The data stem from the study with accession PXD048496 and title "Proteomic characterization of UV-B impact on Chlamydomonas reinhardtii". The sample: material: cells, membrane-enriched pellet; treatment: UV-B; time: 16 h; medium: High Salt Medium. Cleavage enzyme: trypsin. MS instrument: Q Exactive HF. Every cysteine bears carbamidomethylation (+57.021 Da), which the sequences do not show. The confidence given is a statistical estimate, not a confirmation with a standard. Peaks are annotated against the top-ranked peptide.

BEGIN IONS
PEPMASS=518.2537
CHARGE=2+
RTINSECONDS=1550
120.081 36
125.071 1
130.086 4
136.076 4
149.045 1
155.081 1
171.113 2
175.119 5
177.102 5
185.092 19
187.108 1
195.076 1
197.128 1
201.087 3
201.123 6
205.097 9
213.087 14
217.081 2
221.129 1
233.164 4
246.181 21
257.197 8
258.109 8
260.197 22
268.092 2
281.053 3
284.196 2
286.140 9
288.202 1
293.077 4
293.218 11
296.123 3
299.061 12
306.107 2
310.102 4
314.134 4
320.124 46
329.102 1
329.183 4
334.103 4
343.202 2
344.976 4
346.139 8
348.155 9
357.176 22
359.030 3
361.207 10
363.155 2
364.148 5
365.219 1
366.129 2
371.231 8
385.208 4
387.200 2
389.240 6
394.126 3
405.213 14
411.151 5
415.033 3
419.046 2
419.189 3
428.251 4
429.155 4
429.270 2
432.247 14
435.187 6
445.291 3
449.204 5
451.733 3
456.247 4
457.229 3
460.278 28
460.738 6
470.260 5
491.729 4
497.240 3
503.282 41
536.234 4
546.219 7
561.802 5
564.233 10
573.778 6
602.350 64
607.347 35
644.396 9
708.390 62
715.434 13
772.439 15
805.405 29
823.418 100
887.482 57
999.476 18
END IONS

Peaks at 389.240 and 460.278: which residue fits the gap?
Gap: 71.038 | Match: alanine (A) | Residue mass: 71.037

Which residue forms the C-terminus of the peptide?
Lysine [K].

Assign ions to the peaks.
260.197,y2 +LK
389.240,y3 +E
460.278,y4 +A
607.347,y5 +F
708.390,y6 +T
823.418,y7 +D
460.738,y8++ +P
213.087,b2 +DP
429.155,b4 +DT
130.086,y1-NH3
371.231,y3-H2O
805.405,y7-H2O
451.733,y8-H2O++
195.076,b2-H2O
310.102,b3-H2O
411.151,b4-H2O
185.092,a2
296.123,internal-PDT-H2O
314.134,internal-PDT
346.139,internal-DTF-H2O
348.155,internal-FAE
364.148,internal-DTF
435.187,internal-DTFA
449.204,internal-TFAE
120.081,immonium F

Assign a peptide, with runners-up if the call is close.
DPDTFAELK
Match confidence: 99%

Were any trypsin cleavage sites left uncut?
No.

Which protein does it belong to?
Chlorophyll a-b binding protein of LHCII type I, chloroplastic (cabII-1, P14273), residues 190 to 198 (other genes whose proteins hold it: 11).